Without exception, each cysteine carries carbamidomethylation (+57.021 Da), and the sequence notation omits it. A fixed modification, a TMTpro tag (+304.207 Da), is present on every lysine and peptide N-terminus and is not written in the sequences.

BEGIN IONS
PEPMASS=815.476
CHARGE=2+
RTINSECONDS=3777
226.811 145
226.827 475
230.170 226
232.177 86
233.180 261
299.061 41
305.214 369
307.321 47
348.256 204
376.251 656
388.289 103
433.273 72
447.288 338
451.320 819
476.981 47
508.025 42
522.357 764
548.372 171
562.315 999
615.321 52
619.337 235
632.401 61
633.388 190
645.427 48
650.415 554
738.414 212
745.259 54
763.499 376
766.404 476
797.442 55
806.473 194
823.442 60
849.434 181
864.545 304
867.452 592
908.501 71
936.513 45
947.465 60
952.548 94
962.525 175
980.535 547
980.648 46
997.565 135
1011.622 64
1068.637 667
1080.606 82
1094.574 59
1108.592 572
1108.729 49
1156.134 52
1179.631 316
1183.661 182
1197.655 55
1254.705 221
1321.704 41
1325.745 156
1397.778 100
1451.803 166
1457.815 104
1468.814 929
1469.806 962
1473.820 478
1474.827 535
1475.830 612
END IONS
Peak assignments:
451.320	y1
522.357	y2
650.415	y3
763.499	y4
864.545	y5
1011.622	y6
1068.637	y7
1183.661	y8
1254.705	y9
376.251	b1
447.288	b2
562.315	b3
619.337	b4
766.404	b5
867.452	b6
980.535	b7
1108.592	b8
1179.631	b9
632.401	y3-H2O
633.388	y3-NH3
849.434	b6-H2O
962.525	b7-H2O
348.256	a1
738.414	a5
952.548	a7
1080.606	a8
806.473	prec-H2O++
305.214	cleaved tag
Leading candidate: AADGFTLQAK
Assignment confidence: high
Alternatives: none
Formula: C61[13C]14H122N14[15N]4O21 | Bond coverage: 9 of 9 | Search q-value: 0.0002 | Protein: Uncharacterized protein (Bd1580, Q6MMP6) | Location: 81-90 | Residues the ladder does not order: none

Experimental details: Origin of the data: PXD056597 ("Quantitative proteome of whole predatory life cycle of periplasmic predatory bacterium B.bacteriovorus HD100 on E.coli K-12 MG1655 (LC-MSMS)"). Biological source: Bdellovibrio bacteriovorus HD100. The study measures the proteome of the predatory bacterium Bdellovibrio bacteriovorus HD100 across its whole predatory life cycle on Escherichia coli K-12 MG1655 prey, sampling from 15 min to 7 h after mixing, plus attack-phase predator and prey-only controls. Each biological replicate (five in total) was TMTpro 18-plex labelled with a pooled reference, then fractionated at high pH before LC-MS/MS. Experimental condition: strain: HD100 and K-12 MG1655; material: cell pellet; genotype: wild type; medium: Ca/HEPES buffer. Digestion enzyme: trypsin. What were the spectra measured on? Orbitrap Fusion Lumos.